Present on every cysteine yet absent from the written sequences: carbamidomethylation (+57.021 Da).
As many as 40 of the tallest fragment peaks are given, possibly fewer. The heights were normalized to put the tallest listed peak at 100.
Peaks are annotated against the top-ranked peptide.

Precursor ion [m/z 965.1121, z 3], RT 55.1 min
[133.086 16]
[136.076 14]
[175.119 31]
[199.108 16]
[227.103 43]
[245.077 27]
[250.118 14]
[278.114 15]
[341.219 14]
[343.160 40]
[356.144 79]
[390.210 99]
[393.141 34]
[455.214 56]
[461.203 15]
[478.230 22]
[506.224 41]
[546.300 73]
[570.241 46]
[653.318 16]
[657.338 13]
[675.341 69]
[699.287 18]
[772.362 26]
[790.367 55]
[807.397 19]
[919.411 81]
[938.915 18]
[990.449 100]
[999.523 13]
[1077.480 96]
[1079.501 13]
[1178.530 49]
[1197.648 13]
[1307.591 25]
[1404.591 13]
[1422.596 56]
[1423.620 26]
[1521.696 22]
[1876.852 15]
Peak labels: immonium Y 136.076; y1+ 175.119; internal PE-CO 199.108; internal PE 227.103; internal DE 245.077; internal NY-CO 250.118; internal NY 278.114; b3+ 343.160; internal PEE 356.144; y3+ 390.210; internal DNY 393.141; internal PEEV 455.214; a4+ 478.230; b4+ 506.224; y5+ 546.300; internal PEEVD 570.241; y6-H2O+ 657.338; y6+ 675.341; internal PEEVDE 699.287; y7-H2O+ 772.362; y7+ 790.367; y8+ 919.411; y9+ 990.449; b9-H2O+ 999.523; y10+ 1077.480; y11+ 1178.530; y13-H2O+ 1404.591; y13+ 1422.596
Call: LDNYLTSPLPEEVDETSAEDEGVSQR (confidence 99%)
Formula: C121H189N31O51; Theoretical neutral mass: 2892.3149 Da; Precursor mass error: -0.1 ppm; Matched intensity: 85%; Bonds covered: 12 of 25; Taxon: Homo sapiens

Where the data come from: The sample is from Homo sapiens. Sample conditions: clinical group: histologically normal; time: adult; material: monocytes; extract: basic reversed-phase peptide fractionation; method: basic reversed-phase fractionation, LTQ Orbitrap Elite; fraction: 20. The fragmentation method was HCD.